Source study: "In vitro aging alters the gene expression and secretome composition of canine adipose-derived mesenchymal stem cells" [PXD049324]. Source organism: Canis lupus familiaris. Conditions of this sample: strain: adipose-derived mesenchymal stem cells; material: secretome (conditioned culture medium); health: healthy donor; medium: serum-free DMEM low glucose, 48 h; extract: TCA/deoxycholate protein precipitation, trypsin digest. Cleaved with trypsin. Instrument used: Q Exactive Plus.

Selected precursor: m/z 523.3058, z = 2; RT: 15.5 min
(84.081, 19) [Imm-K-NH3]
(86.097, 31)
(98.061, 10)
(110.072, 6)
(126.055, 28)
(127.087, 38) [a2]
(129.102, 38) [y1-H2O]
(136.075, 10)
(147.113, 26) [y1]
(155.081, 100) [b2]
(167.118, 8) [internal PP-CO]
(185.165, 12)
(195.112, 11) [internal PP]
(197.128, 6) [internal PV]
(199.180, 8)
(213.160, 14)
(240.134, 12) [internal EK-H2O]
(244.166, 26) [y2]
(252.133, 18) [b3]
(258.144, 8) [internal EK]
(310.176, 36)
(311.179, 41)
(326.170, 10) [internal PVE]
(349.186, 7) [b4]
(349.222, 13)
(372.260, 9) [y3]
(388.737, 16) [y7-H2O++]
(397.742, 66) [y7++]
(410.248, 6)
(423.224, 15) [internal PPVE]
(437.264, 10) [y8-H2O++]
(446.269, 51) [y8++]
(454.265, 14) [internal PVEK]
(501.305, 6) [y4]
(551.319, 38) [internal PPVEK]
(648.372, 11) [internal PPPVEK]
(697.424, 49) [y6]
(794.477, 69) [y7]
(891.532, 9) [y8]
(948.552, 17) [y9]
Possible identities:
- PGPPPVEKPK: 0.99
PTMs: none
Elemental formula: C49H80N12O13
Share of listed intensity explained: 77%
Protein match: Procollagen C-endopeptidase enhancer (PCOLCE, A0A8C0YXT5)
Residues: 324-333
Order taken from the database: P5-V6